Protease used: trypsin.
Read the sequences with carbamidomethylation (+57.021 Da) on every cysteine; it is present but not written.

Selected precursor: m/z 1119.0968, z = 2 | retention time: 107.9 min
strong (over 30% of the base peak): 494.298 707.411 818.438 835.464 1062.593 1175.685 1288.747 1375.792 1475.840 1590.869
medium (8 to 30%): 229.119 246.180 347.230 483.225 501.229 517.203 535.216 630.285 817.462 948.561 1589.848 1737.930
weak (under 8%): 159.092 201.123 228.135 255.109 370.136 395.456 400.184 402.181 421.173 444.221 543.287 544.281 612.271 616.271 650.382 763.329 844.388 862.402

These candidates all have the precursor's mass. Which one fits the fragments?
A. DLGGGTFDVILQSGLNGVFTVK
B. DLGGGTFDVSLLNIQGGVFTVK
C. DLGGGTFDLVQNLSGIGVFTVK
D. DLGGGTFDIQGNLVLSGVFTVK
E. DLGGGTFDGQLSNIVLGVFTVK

DLGGGTFDVSLLNIQGGVFTVK, choice B. Matched b and y ion counts: 10 for A, 16 for B, 8 for C, 8 for D and 8 for E.

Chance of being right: 99%
Matched peaks:
- y10+, 1062.593
- y13+, 1375.792
- y11+, 1175.685
- y7+, 707.411
- y4+, 494.298
- y12+, 1288.747
- y8+, 835.464
- y8-NH3+, 818.438
- y3+, 347.230
- y9+, 948.561
- b7-H2O+, 630.285
- b2+, 229.119
- b6-H2O+, 483.225
- y2+, 246.180
- b6+, 501.229
- y8-H2O+, 817.462
- b9+, 862.402
- b9-H2O+, 844.388
- a2+, 201.123
- y6+, 650.382
- b8+, 763.329
- internal-GTFD, 421.173
- b5+, 400.184
- internal-LN, 228.135